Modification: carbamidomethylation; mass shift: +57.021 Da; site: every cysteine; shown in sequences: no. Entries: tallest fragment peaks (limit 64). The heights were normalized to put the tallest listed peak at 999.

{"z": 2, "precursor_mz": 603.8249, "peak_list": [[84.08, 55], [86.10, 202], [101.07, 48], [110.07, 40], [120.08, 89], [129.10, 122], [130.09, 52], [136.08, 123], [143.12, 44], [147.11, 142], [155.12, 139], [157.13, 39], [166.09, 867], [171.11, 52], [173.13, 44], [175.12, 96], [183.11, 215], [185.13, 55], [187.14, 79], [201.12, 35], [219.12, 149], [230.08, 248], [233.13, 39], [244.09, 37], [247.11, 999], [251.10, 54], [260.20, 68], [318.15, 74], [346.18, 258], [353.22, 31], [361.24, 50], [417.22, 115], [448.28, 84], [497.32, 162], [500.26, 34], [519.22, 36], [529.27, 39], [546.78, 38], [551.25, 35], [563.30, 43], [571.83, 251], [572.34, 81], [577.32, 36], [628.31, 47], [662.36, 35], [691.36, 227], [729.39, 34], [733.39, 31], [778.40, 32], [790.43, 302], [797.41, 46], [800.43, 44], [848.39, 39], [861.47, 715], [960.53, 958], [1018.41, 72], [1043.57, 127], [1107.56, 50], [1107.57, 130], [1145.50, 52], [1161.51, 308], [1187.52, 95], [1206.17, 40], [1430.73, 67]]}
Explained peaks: 147.11 -> y1; 260.20 -> y2; 361.24 -> y3; 448.28 -> y4; 577.32 -> y5; 691.36 -> y6; 790.43 -> y7; 861.47 -> y8; 960.53 -> y9; 1107.57 -> y10; 247.11 -> b2; 346.18 -> b3; 417.22 -> b4; 129.10 -> y1-H2O; 130.09 -> y1-NH3; 1043.57 -> y10-CH4SO; 183.11 -> b2-CH4SO; 353.22 -> b4-CH4SO; 219.12 -> a2; 571.83 -> precursor-CH4SO^2; 143.12 -> int(VA-CO); 171.11 -> int(VA); 244.09 -> int(NE); 318.15 -> int(M(+15.99)VA); 84.08 -> immonium K-NH3; 86.10 -> immonium L/I
Likeliest peptide: VM(+15.99)VAVNESTLK - high, 99%
Modifications: oxidation on M2
Molecular formula: C51H91N13O18S
Precursor mass error: +2.2 ppm
Backbone bonds with an ion: 10 of 10
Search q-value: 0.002

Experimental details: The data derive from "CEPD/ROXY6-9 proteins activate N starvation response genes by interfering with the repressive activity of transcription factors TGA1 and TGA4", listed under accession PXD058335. Species sampled: Arabidopsis thaliana. Proximity labeling (TurboID) was used to identify proteins near the glutaredoxin-like protein ROXY9/CEPD in Arabidopsis roots, to understand how CEPDs activate nitrogen starvation response genes through TGA1/TGA4 transcription factors. Roots from UBQ10:HA2-TurboID-ROXY9 lines (cepd quadruple mutant background) and a UBQ10:HA2-TurboID control line, grown under full-nutrition or full-to-low nitrogen transfer regimes, were biotin-labeled in 4 independent experiments. Experimental condition: strain: Col-0; material: root; treatment: biotin 150 µM, 1 h; extract: streptavidin pull-down of biotinylated proteins. The protein sample was treated with trypsin for digestion. The peptides were measured on Q Exactive HF. These are deconvoluted peaks, so an ion of higher charge, the precursor included, can appear at its 1+ m/z.